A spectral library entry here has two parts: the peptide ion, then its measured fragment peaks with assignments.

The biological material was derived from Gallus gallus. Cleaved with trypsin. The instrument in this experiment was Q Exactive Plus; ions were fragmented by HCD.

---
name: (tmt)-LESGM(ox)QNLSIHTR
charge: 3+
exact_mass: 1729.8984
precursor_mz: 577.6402
ms2:
- [101.071, 16, "imm Q"]
- [110.071, 27, "imm H"]
- [175.119, 25, "y(1)+"]
- [181.062, 5]
- [198.086, 5]
- [207.117, 14, "y(3)++"]
- [226.081, 5]
- [230.170, 20, "cleaved tag"]
- [243.107, 5, "internal QN"]
- [248.180, 8]
- [271.162, 5]
- [276.166, 20, "y(2)+"]
- [299.672, 8]
- [315.257, 5, "a(1)+"]
- [338.182, 4, "internal SIH"]
- [343.255, 13, "b(1)+"]
- [355.067, 6]
- [358.710, 29]
- [368.704, 4]
- [376.273, 9]
- [378.186, 6]
- [382.196, 13]
- [396.199, 9, "y(3)-NH3+"]
- [413.224, 32, "y(3)+"]
- [440.227, 5]
- [448.735, 6]
- [462.730, 17]
- [471.245, 6]
- [472.298, 21, "b(2)+"]
- [473.326, 6]
- [494.732, 4]
- [513.324, 5]
- [526.311, 26, "y(4)+"]
- [531.332, 5, "a(3)+"]
- [541.315, 7, "b(3)-H2O+"]
- [544.958, 5]
- [550.631, 12]
- [559.331, 15, "b(3)+"]
- [559.781, 4]
- [588.354, 5, "a(4)+"]
- [596.319, 6, "y(5)-NH3+"]
- [598.339, 8, "b(4)-H2O+"]
- [613.341, 82, "y(5)+"]
- [616.349, 100, "b(4)+"]
- [623.331, 6]
- [632.352, 6]
- [632.865, 5]
- [633.373, 6]
- [671.388, 14]
- [699.392, 19]
- [708.405, 5, "y(6)-H2O+"]
- [726.424, 35, "y(6)+"]
- [736.402, 5]
- [763.383, 25, "b(5)+"]
- [786.956, 6]
- [823.438, 11, "y(7)-NH3+"]
- [827.446, 9, "b(6)-CH4SO+"]
- [840.467, 28, "y(7)+"]
- [863.428, 4]
- [891.435, 9, "b(6)+"]
- [941.486, 8, "b(7)-CH4SO+"]
- [951.494, 9, "y(8)-NH3+"]
- [968.518, 6, "y(8)+"]
- [1005.480, 9, "b(7)+"]
Conf.: 99%

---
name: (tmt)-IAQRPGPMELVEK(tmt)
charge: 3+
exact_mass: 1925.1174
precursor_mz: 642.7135
ms2:
- [110.071, 60]
- [136.075, 12]
- [157.097, 9]
- [185.092, 15]
- [188.159, 9]
- [205.118, 7]
- [230.169, 91, "cleaved tag"]
- [233.128, 16]
- [248.179, 12]
- [261.124, 9]
- [302.170, 27]
- [315.258, 17, "a(1)+"]
- [343.253, 25, "b(1)+"]
- [349.728, 11, "b(4)++"]
- [376.274, 49, "y(1)+"]
- [414.291, 10, "b(2)+"]
- [456.337, 7]
- [466.777, 16, "b(7)-NH3++"]
- [473.327, 6]
- [493.766, 14]
- [505.317, 32, "y(2)+"]
- [507.761, 6]
- [515.301, 16]
- [539.338, 26]
- [542.351, 8, "b(3)+"]
- [591.334, 7]
- [594.778, 25]
- [604.384, 21, "y(3)+"]
- [605.325, 21]
- [605.835, 11, "y(9)-H2O++"]
- [610.392, 11]
- [614.841, 9, "y(9)++"]
- [629.342, 17]
- [652.418, 17]
- [661.873, 13, "b(10)++"]
- [681.422, 18, "b(4)-NH3+"]
- [711.408, 8, "b(11)++"]
- [717.470, 16, "y(4)+"]
- [762.432, 7]
- [775.933, 11, "b(12)++"]
- [784.935, 7]
- [790.429, 10]
- [792.437, 22, "y(12)++"]
- [815.481, 8]
- [835.495, 19, "b(6)-NH3+"]
- [846.509, 9, "y(5)+"]
- [848.985, 16]
- [849.475, 15]
- [859.447, 7]
- [875.988, 8]
- [877.465, 20]
- [884.485, 45]
- [885.001, 100]
- [912.536, 25]
- [955.543, 10]
- [983.535, 15]
- [986.524, 7]
- [1126.604, 7]
- [1127.611, 7]
- [1228.678, 11, "y(9)+"]
- [1611.868, 9]
- [1612.850, 6]
- [1613.846, 8]
- [1615.867, 6]
Conf.: 99%

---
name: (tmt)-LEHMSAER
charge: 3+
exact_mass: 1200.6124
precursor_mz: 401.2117
ms2:
- [102.055, 5, "imm E"]
- [104.053, 18, "imm M"]
- [110.060, 2]
- [110.071, 100, "imm H"]
- [112.087, 5, "imm R-NH3"]
- [115.086, 2]
- [116.071, 6]
- [120.081, 2]
- [136.074, 2]
- [158.092, 5, "y(1)-NH3+"]
- [159.077, 3, "internal SA"]
- [173.093, 2, "internal AE-CO"]
- [175.119, 28, "y(1)+"]
- [181.150, 1]
- [188.159, 2]
- [201.087, 2, "internal AE"]
- [221.104, 3]
- [221.648, 2]
- [230.170, 25, "cleaved tag"]
- [235.143, 2]
- [248.180, 2]
- [249.100, 2]
- [250.661, 3]
- [251.114, 2]
- [269.124, 6]
- [282.177, 7]
- [287.134, 5, "y(2)-NH3+"]
- [291.184, 7]
- [304.163, 2, "y(2)+"]
- [305.180, 10, "b(3)++"]
- [315.260, 7, "a(1)+"]
- [316.066, 3]
- [320.708, 2]
- [343.253, 20, "b(1)+"]
- [356.699, 8]
- [358.170, 3, "y(3)-NH3+"]
- [361.241, 2]
- [368.728, 2]
- [375.197, 8, "y(3)+"]
- [376.275, 10]
- [383.166, 4]
- [405.212, 4, "b(5)-H2O++"]
- [418.995, 2]
- [419.239, 3]
- [422.245, 3]
- [444.303, 13, "a(2)+"]
- [445.202, 3, "y(4)-NH3+"]
- [462.229, 42, "y(4)+"]
- [471.293, 4]
- [472.227, 3]
- [472.296, 65, "b(2)+"]
- [483.286, 3]
- [489.358, 5]
- [521.805, 2]
- [522.312, 5]
- [575.263, 2, "y(5)-H2O+"]
- [576.239, 2, "y(5)-NH3+"]
- [581.361, 9, "a(3)+"]
- [593.270, 24, "y(5)+"]
- [609.354, 11, "b(3)+"]
- [636.133, 2]
- [695.371, 3]
- [775.990, 2]
- [1029.694, 2]
Conf.: 99%

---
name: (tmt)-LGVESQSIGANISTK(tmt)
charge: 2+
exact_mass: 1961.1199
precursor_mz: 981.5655
ms2:
- [109.056, 6]
- [109.065, 13]
- [109.112, 9]
- [109.120, 20]
- [109.175, 3]
- [175.156, 6]
- [176.159, 8]
- [188.160, 7]
- [230.170, 100, "cleaved tag"]
- [315.258, 20, "a(1)+"]
- [343.253, 33, "b(1)+"]
- [376.275, 43, "y(1)+"]
- [400.275, 30, "b(2)+"]
- [471.348, 20, "a(3)+"]
- [477.323, 28, "y(2)+"]
- [499.343, 33, "b(3)+"]
- [564.354, 48, "y(3)+"]
- [600.393, 9, "a(4)+"]
- [628.385, 41, "b(4)+"]
- [677.440, 17, "y(4)+"]
- [687.423, 5, "a(5)+"]
- [715.418, 14, "b(5)+"]
- [732.445, 4]
- [791.485, 15, "y(5)+"]
- [815.480, 11, "a(6)+"]
- [843.476, 25, "b(6)+"]
- [862.517, 9, "y(6)+"]
- [902.513, 9, "y(7)-NH3+"]
- [912.500, 9, "b(7)-H2O+"]
- [919.537, 42, "y(7)+"]
- [930.506, 36, "b(7)+"]
- [959.556, 5]
- [963.556, 4]
- [966.558, 3]
- [972.558, 17, "precursor-H2O++"]
- [973.057, 35, "precursor-NH3++"]
- [1015.605, 7, "y(8)-NH3+"]
- [1016.595, 3]
- [1025.573, 10, "b(8)-H2O+"]
- [1032.625, 14, "y(8)+"]
- [1043.594, 20, "b(8)+"]
- [1100.616, 11, "b(9)+"]
- [1119.654, 18, "y(9)+"]
- [1171.663, 10]
- [1172.641, 4]
- [1230.700, 3]
- [1247.705, 6, "y(10)+"]
- [1258.689, 3]
- [1285.693, 19, "b(11)+"]
- [1334.746, 19, "y(11)+"]
- [1398.783, 9, "b(12)+"]
- [1399.765, 6]
- [1463.785, 11, "y(12)+"]
- [1485.803, 5, "b(13)+"]
- [1605.866, 4]
- [1619.870, 9, "y(14)+"]
- [1620.877, 11, "y(14)+ M+1"]
- [1732.932, 3]
- [1733.938, 6]
- [1786.970, 4]
- [1787.963, 7]
- [1803.996, 9]
- [1805.001, 34]
- [1807.973, 8]
Conf.: 99%

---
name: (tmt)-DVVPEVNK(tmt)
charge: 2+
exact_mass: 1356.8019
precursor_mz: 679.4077
ms2:
- [101.617, 1]
- [110.071, 1]
- [133.411, 1]
- [136.075, 2]
- [175.118, 2]
- [175.156, 2]
- [176.160, 3]
- [188.160, 3]
- [227.102, 5, "internal PE"]
- [229.166, 2]
- [230.170, 41, "cleaved tag"]
- [248.181, 5]
- [273.212, 6]
- [313.242, 1]
- [326.171, 3, "internal VPE"]
- [344.192, 3]
- [345.197, 48, "b(1)+"]
- [376.275, 17, "y(1)+"]
- [408.244, 3, "y(5)++"]
- [416.270, 23, "a(2)+"]
- [432.260, 1]
- [440.214, 1, "internal PEVN"]
- [443.276, 5]
- [444.265, 70, "b(2)+"]
- [458.223, 1]
- [473.293, 2, "y(2)-NH3+"]
- [490.318, 18, "y(2)+"]
- [499.345, 2]
- [515.339, 16, "a(3)+"]
- [525.323, 1, "b(3)-H2O+"]
- [542.331, 4]
- [543.333, 68, "b(3)+"]
- [586.320, 2]
- [589.387, 18, "y(3)+"]
- [647.313, 10]
- [656.404, 1]
- [656.901, 1]
- [657.359, 4]
- [658.357, 6]
- [660.365, 3]
- [670.409, 4, "precursor-H2O++"]
- [670.893, 5, "precursor-NH3++"]
- [718.426, 5, "y(4)+"]
- [741.437, 2, "a(5)+"]
- [769.427, 9, "b(5)+"]
- [770.444, 1]
- [797.468, 2, "y(5)-H2O+"]
- [798.455, 3, "y(5)-NH3+"]
- [814.484, 4]
- [815.481, 100, "y(5)+"]
- [840.504, 2, "a(6)+"]
- [868.495, 6, "b(6)+"]
- [914.551, 16, "y(6)+"]
- [935.429, 1]
- [982.536, 2, "b(7)+"]
- [1000.548, 2]
- [1013.618, 9, "y(7)+"]
- [1128.645, 5]
- [1137.503, 1]
- [1182.665, 2]
- [1183.646, 2]
- [1185.660, 1]
- [1199.678, 14]
- [1200.684, 24]
Conf.: 99%

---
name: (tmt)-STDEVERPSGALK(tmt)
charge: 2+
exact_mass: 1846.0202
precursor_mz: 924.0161
ms2:
- [102.662, 14]
- [102.670, 34]
- [102.718, 6]
- [102.724, 11]
- [138.054, 7]
- [152.198, 7]
- [156.122, 9]
- [159.817, 6]
- [165.195, 5]
- [218.223, 7]
- [230.170, 33, "cleaved tag"]
- [299.097, 6]
- [307.198, 6]
- [313.574, 7]
- [376.276, 20, "y(1)+"]
- [479.308, 25, "y(7)++"]
- [533.278, 20, "b(3)+"]
- [593.365, 8, "y(9)++"]
- [657.882, 41, "y(10)++"]
- [662.322, 8, "b(4)+"]
- [736.384, 8, "b(12)++"]
- [761.382, 8, "b(5)+"]
- [777.377, 8]
- [801.502, 20, "y(6)+"]
- [814.296, 7]
- [837.964, 7]
- [846.446, 12]
- [862.394, 7]
- [870.127, 9]
- [890.434, 13, "b(6)+"]
- [901.999, 15]
- [906.512, 8]
- [915.005, 44, "precursor-H2O++"]
- [915.505, 100, "precursor-NH3++"]
- [957.595, 13, "y(7)+"]
- [1046.538, 13, "b(7)+"]
- [1314.743, 16, "y(10)+"]
- [1471.738, 7, "b(12)+"]
- [1617.869, 13]
- [1688.872, 17]
- [1689.870, 21]
- [1691.911, 64]
- [1692.887, 19]
Conf.: 98%